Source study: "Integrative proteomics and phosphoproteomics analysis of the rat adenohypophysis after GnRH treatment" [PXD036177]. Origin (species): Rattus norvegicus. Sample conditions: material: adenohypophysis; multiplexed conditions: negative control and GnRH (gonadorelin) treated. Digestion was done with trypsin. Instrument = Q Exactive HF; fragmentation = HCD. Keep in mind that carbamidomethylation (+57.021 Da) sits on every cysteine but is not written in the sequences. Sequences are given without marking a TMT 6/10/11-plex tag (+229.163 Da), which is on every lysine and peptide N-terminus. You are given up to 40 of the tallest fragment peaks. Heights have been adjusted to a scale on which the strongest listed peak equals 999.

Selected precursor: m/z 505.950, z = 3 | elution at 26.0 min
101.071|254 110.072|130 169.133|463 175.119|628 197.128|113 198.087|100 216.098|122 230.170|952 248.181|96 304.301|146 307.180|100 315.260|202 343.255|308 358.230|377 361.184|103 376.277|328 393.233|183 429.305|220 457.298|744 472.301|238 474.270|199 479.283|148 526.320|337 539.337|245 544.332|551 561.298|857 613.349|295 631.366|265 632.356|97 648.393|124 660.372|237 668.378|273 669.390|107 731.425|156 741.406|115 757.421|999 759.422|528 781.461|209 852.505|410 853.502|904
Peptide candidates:
- AGVSSQPVSLADR: 99%
PTMs: only the fixed ones
Elemental formula: C61[13C]4H111N18[15N]O22
Cleavages seen: 10 of 12
Organism: Rattus norvegicus
Precursor neutral mass: 1514.828 Da
Assigned peaks:
757.421  y7
230.170  whole tag
561.298  y5
457.298  b3
175.119  y1
544.332  b4
759.422  b6
169.133  int. PV-CO
358.230  b2
526.320  b4-H2O
613.349  b5-H2O
631.366  b5
101.071  Q immonium
660.372  y6
429.305  a3
474.270  y4
731.425  a6
216.098  int. SQ
741.406  b6-H2O
197.128  int. PV
361.184  y3
198.087  int. SQ-H2O